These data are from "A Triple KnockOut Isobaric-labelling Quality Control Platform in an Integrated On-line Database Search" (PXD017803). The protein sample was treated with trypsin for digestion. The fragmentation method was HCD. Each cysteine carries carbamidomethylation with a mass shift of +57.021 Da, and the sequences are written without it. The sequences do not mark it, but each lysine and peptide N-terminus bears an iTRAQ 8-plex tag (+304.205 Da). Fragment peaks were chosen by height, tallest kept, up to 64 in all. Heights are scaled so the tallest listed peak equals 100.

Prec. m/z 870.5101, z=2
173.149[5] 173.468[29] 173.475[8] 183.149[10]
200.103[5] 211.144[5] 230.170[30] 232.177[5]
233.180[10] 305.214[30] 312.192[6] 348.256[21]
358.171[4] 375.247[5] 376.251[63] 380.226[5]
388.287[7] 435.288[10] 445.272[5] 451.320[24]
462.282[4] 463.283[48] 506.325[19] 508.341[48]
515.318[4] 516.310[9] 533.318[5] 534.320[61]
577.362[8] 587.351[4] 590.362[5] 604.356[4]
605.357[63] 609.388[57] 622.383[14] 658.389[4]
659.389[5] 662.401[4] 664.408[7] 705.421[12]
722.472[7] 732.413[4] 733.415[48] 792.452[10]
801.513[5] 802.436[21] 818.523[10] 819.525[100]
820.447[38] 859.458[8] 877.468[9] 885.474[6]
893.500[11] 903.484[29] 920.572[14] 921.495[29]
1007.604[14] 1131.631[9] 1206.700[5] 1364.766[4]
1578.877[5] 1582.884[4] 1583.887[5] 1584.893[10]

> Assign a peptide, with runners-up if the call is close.
ASAAQSTPITGK
Confidence: 0.99

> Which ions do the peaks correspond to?
m/z 183.149: int PI-CO
m/z 200.103: int AQ
m/z 211.144: int PI
m/z 305.214: tag ion
m/z 312.192: int TPI
m/z 348.256: a1
m/z 358.171: int SAAQ
m/z 376.251: b1
m/z 435.288: a2
m/z 445.272: b2-H2O
m/z 451.320: y1
m/z 463.283: b2
m/z 506.325: a3
m/z 508.341: y2
m/z 516.310: b3-H2O
m/z 534.320: b3
m/z 577.362: a4
m/z 587.351: b4-H2O
m/z 605.357: b4
m/z 609.388: y3
m/z 705.421: a5
m/z 722.472: y4
m/z 733.415: b5
m/z 792.452: a6
m/z 801.513: y5-H2O
m/z 802.436: b6-H2O
m/z 819.525: y5
m/z 820.447: b6
m/z 893.500: a7
m/z 903.484: b7-H2O
m/z 920.572: y6
m/z 921.495: b7
m/z 1007.604: y7
m/z 1131.631: b9
m/z 1206.700: y9
m/z 1364.766: y11

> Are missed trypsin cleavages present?
No missed sites.